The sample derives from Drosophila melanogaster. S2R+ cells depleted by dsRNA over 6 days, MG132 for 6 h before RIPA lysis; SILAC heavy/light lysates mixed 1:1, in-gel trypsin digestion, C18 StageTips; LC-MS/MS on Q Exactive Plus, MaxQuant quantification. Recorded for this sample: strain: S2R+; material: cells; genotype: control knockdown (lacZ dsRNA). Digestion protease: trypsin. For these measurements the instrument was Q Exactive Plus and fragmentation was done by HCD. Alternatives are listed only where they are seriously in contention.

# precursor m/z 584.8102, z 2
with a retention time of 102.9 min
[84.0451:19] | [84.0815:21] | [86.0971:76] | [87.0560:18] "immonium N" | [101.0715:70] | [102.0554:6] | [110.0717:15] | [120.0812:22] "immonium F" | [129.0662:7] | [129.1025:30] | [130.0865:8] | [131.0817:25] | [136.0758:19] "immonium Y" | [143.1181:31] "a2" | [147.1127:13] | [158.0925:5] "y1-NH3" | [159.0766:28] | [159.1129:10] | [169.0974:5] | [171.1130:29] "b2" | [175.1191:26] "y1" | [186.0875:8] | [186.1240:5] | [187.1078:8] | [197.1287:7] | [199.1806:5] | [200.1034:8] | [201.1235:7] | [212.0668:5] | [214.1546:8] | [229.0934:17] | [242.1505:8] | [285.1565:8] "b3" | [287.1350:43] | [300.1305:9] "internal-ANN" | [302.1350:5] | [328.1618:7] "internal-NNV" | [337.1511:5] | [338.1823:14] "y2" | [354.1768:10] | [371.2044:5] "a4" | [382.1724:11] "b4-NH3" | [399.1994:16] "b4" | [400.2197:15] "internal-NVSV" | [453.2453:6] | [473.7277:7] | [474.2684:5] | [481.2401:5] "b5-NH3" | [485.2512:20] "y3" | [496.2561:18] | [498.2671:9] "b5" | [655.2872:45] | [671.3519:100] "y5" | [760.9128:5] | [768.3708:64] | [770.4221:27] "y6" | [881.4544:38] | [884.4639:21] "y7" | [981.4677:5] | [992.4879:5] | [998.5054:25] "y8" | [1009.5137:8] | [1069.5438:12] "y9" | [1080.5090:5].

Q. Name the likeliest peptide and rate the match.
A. VANNVSVFYR
Est. probability: 99%